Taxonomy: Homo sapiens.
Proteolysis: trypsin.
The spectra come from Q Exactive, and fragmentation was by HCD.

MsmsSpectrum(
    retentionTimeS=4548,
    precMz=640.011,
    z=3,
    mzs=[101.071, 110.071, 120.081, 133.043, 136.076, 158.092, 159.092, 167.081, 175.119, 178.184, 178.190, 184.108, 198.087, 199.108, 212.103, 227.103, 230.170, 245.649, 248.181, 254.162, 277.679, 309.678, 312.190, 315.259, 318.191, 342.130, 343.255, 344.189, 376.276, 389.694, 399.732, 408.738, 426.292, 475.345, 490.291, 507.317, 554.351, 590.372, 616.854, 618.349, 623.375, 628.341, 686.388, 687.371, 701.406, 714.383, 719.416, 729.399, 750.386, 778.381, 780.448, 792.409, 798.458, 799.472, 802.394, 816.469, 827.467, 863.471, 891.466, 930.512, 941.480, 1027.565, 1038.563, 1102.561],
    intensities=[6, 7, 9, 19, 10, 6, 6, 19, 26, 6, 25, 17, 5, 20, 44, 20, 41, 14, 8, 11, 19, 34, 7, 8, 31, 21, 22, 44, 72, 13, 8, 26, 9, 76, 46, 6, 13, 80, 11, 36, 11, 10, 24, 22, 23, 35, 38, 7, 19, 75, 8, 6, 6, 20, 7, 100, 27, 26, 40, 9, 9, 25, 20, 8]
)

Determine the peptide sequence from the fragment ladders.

Precursor neutral mass is 1917.011 Da (m/z 640.011, charge state 3+).

The y series is read from the C-terminus and starts from water plus a proton (19.018):
y1 376.276: +357.258 = K(+229.16)
y2 475.345: +99.069 = V
y3 590.372: +115.027 = D
y4 719.416: +129.044 = E
y5 816.469: +97.053 = P
y6 930.512: +114.043 = N
y7 1027.565: +97.053 = P
Mass difference, last y ion to MH+: 890.45 = unidentified residues

Reading the b ions from the N-terminus, with a proton (1.007) as the start:
b1 343.255: +342.248 = L/I with the terminal +229.16
b2 490.291: +147.036 = M(+15.99)
b3 618.349: +128.058 = Q
b4 778.381: +160.032 = C(+57.02)
b5 891.466: +113.085 = L/I
b7 1102.561: +211.095 = possibly N + P

This spectrum was matched to (tmt)-LM(ox)QC(cam)LPNPEDVK(tmt), which has a computed mass of 1917.011 Da. The masses do not tell L from I, so that choice is not read from the ladders.

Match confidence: very strong
Fragment matches: immonium Q = 101.071, immonium C(cam) = 133.043, int(PN-CO) = 184.108, int(PE-CO) = 199.108, int(PN) = 212.103, int(PE) = 227.103, intact tag = 230.170, a1 = 315.259, int(PED) = 342.130, b1 = 343.255, y1 = 376.276, y5-H2O++ = 399.732, y5++ = 408.738, b2-CH4SO = 426.292, y2 = 475.345, b2 = 490.291, b3-CH4SO = 554.351, y3 = 590.372, b3 = 618.349, y4-H2O = 701.406, b4-CH4SO = 714.383, y4 = 719.416, a4 = 750.386, b4 = 778.381, y5-H2O = 798.458, y5 = 816.469, b5-CH4SO = 827.467, a5 = 863.471, b5 = 891.466, y6 = 930.512, y7 = 1027.565, b7-CH4SO = 1038.563, b7 = 1102.561